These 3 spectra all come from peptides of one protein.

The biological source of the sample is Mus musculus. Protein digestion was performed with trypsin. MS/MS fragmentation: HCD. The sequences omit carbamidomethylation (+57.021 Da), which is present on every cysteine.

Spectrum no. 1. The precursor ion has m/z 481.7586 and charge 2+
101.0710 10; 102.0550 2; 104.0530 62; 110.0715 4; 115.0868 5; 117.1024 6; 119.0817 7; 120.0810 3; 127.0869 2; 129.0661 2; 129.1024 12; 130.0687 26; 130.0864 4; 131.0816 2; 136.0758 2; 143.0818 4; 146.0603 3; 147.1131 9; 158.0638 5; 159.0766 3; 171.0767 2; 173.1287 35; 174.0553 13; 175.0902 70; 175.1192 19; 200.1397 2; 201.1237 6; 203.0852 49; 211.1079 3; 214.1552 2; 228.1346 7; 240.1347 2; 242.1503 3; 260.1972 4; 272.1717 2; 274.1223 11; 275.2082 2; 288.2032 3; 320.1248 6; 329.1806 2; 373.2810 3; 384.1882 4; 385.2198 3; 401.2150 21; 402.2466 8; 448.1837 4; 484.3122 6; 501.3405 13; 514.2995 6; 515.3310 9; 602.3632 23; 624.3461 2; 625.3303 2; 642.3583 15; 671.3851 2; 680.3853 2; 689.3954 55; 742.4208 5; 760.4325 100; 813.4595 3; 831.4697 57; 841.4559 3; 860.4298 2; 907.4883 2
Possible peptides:
  MAASSLNIR (prob. 0.99)
Peak assignments:
104.0530 → imm(M)
115.0868 → int(AA-28)
131.0816 → int(AS-28)
143.0818 → int(AA)
159.0766 → int(AS)
173.1287 → int(SL-28)
175.0902 → a2
175.1192 → y1
200.1397 → int(LN-28)
201.1237 → int(SL)
203.0852 → b2
228.1346 → int(LN)
274.1223 → b3
288.2032 → y2
385.2198 → y3-17
402.2466 → y3
448.1837 → b5
515.3310 → y4
602.3632 → y5
671.3851 → y6-18
689.3954 → y6
742.4208 → y7-18
760.4325 → y7
813.4595 → y8-18
831.4697 → y8

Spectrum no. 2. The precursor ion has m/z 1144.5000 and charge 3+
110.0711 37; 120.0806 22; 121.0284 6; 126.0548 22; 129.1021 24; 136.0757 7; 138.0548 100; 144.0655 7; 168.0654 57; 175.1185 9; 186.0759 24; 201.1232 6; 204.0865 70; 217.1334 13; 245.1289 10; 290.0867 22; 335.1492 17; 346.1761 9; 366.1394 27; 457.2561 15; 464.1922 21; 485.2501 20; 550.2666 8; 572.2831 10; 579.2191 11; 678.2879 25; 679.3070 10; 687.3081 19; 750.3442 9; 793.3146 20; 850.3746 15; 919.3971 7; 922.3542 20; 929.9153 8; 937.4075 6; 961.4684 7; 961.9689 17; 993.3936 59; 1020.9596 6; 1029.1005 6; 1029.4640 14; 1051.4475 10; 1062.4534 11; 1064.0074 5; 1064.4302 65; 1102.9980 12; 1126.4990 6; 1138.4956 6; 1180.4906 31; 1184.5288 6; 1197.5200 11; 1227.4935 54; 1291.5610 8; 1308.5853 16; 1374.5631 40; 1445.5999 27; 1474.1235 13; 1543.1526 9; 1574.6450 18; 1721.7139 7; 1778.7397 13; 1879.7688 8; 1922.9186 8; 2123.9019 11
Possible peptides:
  VTFHSDYSNEKPFTGFEAFYAAEDVDECR (prob. 0.99)
Peak assignments:
110.0711 → imm(H)
120.0806 → imm(F)
136.0757 → imm(Y)
175.1185 → y1
201.1232 → b2
217.1334 → int(PF-28)
245.1289 → int(PF)
335.1492 → y2
346.1761 → int(PFT)
457.2561 → a4
464.1922 → y3
485.2501 → b4
550.2666 → int(PFTGF)
572.2831 → b5
579.2191 → y4
678.2879 → y5
679.3070 → int(PFTGFE)
687.3081 → b6
793.3146 → y6
850.3746 → b7
919.3971 → b8-18
922.3542 → y7
937.4075 → b8
993.3936 → y8
1020.9596 → b18-17(2+)
1029.4640 → b18(2+)
1051.4475 → b9
1062.4534 → y18(2+)
1064.4302 → y9
1102.9980 → b19(2+)
1126.4990 → y19(2+)
1138.4956 → precursor-18(3+)
1180.4906 → b10
1184.5288 → b20(2+)
1227.4935 → y10
1291.5610 → y22(2+)
1308.5853 → b11
1374.5631 → y11
1445.5999 → y12
1474.1235 → y25(2+)
1574.6450 → y13
1721.7139 → y14
1778.7397 → y15
1879.7688 → y16
2123.9019 → y18

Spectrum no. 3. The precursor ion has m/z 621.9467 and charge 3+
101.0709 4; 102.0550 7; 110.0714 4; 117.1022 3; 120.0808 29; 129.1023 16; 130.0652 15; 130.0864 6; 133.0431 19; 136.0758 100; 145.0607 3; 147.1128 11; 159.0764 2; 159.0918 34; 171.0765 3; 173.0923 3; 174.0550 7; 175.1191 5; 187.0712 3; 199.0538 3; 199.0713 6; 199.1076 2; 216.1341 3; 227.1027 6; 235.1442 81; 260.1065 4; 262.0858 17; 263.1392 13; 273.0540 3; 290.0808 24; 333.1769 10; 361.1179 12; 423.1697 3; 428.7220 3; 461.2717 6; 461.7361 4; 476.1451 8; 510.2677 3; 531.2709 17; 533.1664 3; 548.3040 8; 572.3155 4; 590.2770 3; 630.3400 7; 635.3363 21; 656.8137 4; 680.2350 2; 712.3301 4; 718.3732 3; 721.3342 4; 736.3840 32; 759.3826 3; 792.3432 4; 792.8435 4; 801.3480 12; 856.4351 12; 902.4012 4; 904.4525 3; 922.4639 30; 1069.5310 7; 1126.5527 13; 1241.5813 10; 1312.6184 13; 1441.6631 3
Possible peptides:
  YVCEADGFWTSSKGEK (prob. 0.99)
Peak assignments:
102.0550 → imm(E)
120.0808 → imm(F)
129.1023 → y1-18
130.0864 → y1-17
133.0431 → imm(C(cam))
136.0758 → imm(Y)
147.1128 → y1
159.0764 → int(AD-28)
159.0918 → imm(W)
187.0712 → int(AD)
216.1341 → int(SK)
235.1442 → a2
260.1065 → int(VC)
262.0858 → int(CE-28)
263.1392 → b2
290.0808 → int(CE)
333.1769 → y3
361.1179 → int(CEA)
423.1697 → b3
461.2717 → y4
461.7361 → y8(2+)
476.1451 → int(CEAD)
548.3040 → y5
635.3363 → y6
656.8137 → y12(2+)
712.3301 → y13-18(2+)
718.3732 → y7-18
721.3342 → y13(2+)
736.3840 → y7
792.3432 → y14-18(2+)
792.8435 → y14-17(2+)
801.3480 → y14(2+)
904.4525 → y8-18
922.4639 → y8
1069.5310 → y9
1126.5527 → y10
1241.5813 → y11
1312.6184 → y12
1441.6631 → y13

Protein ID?
Mannan-binding lectin serine protease 2 (Masp2, Q91WP0).

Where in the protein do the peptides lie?
VTFHSDYSNEKPFTGFEAFYAAEDVDECR (115-143), YVCEADGFWTSSKGEK (409-424), MAASSLNIR (490-498).

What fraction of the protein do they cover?
Coverage 8% (54/685 residues).